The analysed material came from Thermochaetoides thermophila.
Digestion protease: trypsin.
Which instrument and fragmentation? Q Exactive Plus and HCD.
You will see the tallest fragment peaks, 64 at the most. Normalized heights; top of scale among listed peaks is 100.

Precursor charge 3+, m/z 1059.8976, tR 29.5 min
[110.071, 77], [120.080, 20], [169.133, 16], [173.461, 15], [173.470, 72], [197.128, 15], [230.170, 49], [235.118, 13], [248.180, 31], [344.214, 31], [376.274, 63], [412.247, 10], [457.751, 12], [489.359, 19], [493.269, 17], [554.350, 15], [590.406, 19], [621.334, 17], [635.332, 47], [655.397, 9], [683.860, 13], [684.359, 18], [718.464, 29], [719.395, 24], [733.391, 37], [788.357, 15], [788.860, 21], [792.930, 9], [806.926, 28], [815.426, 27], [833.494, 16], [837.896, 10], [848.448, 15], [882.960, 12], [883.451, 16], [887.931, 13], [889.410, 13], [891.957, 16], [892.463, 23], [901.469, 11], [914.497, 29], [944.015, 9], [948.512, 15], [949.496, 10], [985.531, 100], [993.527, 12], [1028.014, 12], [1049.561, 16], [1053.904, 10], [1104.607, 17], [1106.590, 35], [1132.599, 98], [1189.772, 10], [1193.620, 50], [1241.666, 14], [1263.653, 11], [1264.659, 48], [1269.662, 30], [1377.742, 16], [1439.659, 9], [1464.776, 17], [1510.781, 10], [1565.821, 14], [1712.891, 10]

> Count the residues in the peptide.
Residue count: 25.

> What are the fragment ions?
- imm(H), 110.071
- imm(F), 120.080
- PV-CO internal, 169.133
- PV internal, 197.128
- intact tag, 230.170
- HP internal, 235.118
- b1, 344.214
- y1, 376.274
- y2, 489.359
- b3, 554.350
- y3, 590.406
- b9++, 635.332
- b4, 655.397
- b10++, 683.860
- b10++ isotope, 684.359
- y4, 718.464
- b11++, 733.391
- b12++, 806.926
- b5, 815.426
- y5, 833.494
- b13-H2O++, 848.448
- b14-H2O++, 891.957
- b14-NH3++, 892.463
- b6, 914.497
- b15-H2O++, 948.512
- b7, 985.531
- y7, 1049.561
- a8, 1104.607
- y8, 1106.590
- b8, 1132.599
- y9, 1193.620
- a9, 1241.666
- y10, 1264.659
- b9, 1269.662
- y11, 1377.742
- y12, 1464.776
- y13, 1565.821
- y14, 1712.891

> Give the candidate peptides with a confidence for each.
[TMT6plex]-NPITC[Carbamidomethyl]VAFHPVFTSLASGSEDQTIK[TMT6plex], probability 90%

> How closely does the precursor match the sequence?
Calculation gives m/z 1059.8933, hence an error of +4.0 ppm.